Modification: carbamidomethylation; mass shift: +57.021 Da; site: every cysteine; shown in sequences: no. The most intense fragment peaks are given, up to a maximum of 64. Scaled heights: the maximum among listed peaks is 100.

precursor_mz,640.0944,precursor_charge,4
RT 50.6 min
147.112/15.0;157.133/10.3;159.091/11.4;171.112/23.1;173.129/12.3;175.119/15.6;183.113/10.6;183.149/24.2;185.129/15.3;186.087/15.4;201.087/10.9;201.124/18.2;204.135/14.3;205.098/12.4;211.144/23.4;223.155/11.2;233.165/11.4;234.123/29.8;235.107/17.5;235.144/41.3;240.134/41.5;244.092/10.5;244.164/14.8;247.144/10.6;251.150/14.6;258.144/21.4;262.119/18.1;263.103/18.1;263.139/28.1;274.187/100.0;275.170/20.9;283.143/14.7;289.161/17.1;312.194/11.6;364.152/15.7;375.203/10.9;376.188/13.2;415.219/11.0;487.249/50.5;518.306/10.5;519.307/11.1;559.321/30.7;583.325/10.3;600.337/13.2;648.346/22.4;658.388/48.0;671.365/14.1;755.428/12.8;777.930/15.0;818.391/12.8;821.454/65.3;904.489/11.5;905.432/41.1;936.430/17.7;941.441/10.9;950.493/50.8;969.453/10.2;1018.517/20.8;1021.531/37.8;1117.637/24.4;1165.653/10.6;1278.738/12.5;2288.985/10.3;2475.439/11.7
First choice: VYFGQPTPITAQHPVHLALPDAGK
Est. probability: 0.90
Other possibilities: none in contention
Formula: C119H181N31O32 | Explained intensity: 27% | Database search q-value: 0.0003 | Protein: Calcipressin-2 (MMYC01_202373, A0A175W8X2) | Organism: Madurella mycetomatis | Measured neutral mass: 2556.348 Da | Residues the ladder does not order: V1-Y2, F3-I9, T10-H13, P14-L17, P20-D21
What each peak is: y1 at 147.112, y2 at 204.135, a2 at 235.144, internal DAG at 244.092, y3-NH3 at 258.144, b2 at 263.139, y3 at 275.170, internal TPI at 312.194, y5 at 487.249, internal PVHLA at 518.306, y11^2+ at 559.321, y6 at 600.337, internal PITAQH at 648.346, y7 at 671.365, y15^2+ at 777.930, y9-NH3 at 904.489, y11 at 1117.637

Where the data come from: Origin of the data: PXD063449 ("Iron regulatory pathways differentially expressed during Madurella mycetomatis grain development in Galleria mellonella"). Taxonomy: Madurella mycetomatis. Sample details: strain: MM55; material: mycelia; treatment: iron limitation; time: 7 days; medium: iron-deplete yeast nitrogen base with glucose and glutamine, pH 6.5; extract: SDS lysate, FASP tryptic digest. Protein cleavage by trypsin. Instrument: Q Exactive, HCD.